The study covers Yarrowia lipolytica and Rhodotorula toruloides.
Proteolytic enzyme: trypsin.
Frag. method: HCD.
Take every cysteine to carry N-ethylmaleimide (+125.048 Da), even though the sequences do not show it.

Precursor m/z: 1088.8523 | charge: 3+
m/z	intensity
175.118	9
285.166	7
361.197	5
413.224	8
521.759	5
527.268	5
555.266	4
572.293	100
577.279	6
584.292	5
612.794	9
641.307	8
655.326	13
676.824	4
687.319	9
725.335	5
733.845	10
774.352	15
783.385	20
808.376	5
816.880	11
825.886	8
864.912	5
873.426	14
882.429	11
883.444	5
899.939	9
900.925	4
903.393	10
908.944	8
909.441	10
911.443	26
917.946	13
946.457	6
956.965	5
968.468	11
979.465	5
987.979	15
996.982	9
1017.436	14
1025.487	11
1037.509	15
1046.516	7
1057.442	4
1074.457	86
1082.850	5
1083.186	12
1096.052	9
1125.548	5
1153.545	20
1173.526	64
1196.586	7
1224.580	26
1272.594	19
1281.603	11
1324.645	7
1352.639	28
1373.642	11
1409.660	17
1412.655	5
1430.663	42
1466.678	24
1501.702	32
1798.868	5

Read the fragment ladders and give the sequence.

Precursor: m/z 1088.8523; charge: 3+; neutral mass: 3263.535 Da.

The y series goes from the C-terminus, and its starting value is water plus a proton (19.018):
y1 175.118: +156.100 = R
y2 361.197: +186.079 = W
y4 572.293: +211.096 = tentatively N + P, order unknown
y5 687.319: +115.026 = D
y6 774.352: +87.033 = S
y7 903.393: +129.041 = E
y8 1017.436: +114.043 = N
y9 1074.457: +57.021 = G
y10 1173.526: +99.069 = V
y11 1272.594: +99.068 = V
y12 1373.642: +101.048 = T
y13 1430.663: +57.021 = G
y14 1501.702: +71.039 = A
y? 1798.868: +297.166 = residues left unassigned
Gap from the last y ion to MH+: 1465.67 = residues left unassigned

Series: b; read from: N-terminus; start: a proton (1.007):
b2 285.166: +284.159 = tentatively Q + R, order unknown
b3 413.224: +128.058 = Q
b? 527.268: +114.044 = possibly N, or G + G
b? 584.292: +57.024 = G
b? 655.326: +71.034 = A
b? 783.385: +128.059 = Q
b? 911.443: +128.058 = Q
b? 968.468: +57.025 = G
b? 1025.487: +57.019 = G
b? 1153.545: +128.058 = Q
b? 1224.580: +71.035 = A
b? 1281.603: +57.023 = G
b? 1352.639: +71.036 = A
b? 1409.660: +57.021 = G
b? 1466.678: +57.018 = G

Combined: (284.159 Da)Q(114.044 Da)GAQQGGQAGAGG(297.166 Da)AGTVVGNESD(211.096 Da)WR. These steps give only the mass of each gap.

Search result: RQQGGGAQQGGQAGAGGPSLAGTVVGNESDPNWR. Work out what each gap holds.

RQ weighs 284.160, for the gap of 284.159.
GG weighs 114.043, for the gap of 114.044.
PSL weighs 297.169, for the gap of 297.166.
PN weighs 211.096, for the gap of 211.096.
Total: 3263.542 Da calculated, 3263.535 Da from the precursor.

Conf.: 99%
Fragment matches:
175.118 y1
285.166 b2
361.197 y2
413.224 b3
527.268 b5
555.266 y4-NH3
572.293 y4
577.279 b12 2+
584.292 b6
612.794 b13 2+
641.307 b14 2+
655.326 b7
676.824 b15 2+
687.319 y5
725.335 b17-NH3 2+
733.845 b17 2+
774.352 y6
783.385 b8
816.880 b19-H2O 2+
825.886 b19 2+
873.426 b20-H2O 2+
882.429 b20 2+
883.444 a9
899.939 y17 2+
903.393 y7
908.944 b21-H2O 2+
909.441 b21-NH3 2+
911.443 b9
917.946 b21 2+
946.457 b22 2+
956.965 y19 2+
968.468 b10
987.979 b23-H2O 2+
996.982 b23 2+
1017.436 y8
1025.487 b11
1037.509 b24-H2O 2+
1046.516 b24 2+
1057.442 y9-NH3
1074.457 y9
1082.850 p-H2O 3+
1083.186 p-NH3 3+
1096.052 b25 2+
1125.548 a12
1153.545 b12
1173.526 y10
1196.586 a13
1224.580 b13
1272.594 y11
1281.603 b14
1324.645 a15
1352.639 b15
1373.642 y12
1409.660 b16
1412.655 y13-H2O
1430.663 y13
1466.678 b17
1501.702 y14
1798.868 y17